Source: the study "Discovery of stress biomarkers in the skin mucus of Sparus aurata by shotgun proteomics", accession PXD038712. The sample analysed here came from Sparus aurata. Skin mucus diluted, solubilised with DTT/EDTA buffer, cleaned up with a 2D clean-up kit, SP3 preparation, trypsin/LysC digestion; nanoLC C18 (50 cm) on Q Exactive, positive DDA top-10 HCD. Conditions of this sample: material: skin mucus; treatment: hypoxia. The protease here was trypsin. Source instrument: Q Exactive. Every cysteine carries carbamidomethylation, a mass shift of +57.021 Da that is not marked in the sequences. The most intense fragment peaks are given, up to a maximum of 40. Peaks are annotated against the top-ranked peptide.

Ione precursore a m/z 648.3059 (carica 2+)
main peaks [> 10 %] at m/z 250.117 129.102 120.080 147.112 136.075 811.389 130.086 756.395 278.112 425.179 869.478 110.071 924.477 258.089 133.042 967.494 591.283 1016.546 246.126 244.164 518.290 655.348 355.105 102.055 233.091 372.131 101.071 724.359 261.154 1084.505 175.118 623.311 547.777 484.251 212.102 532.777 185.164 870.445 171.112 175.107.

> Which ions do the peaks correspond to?
147.112 y1; 261.154 y2; 623.311 y5; 724.359 y6; 811.389 y7; 924.477 y8; 1084.505 y9; 591.283 y10++; 212.102 b2; 372.131 b3; 129.102 y1-H2O; 130.086 y1-NH3; 355.105 b3-NH3; 120.080 immonium F; 133.042 immonium C(cam)

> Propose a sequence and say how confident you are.
1) NPCISTFNTNK [99%]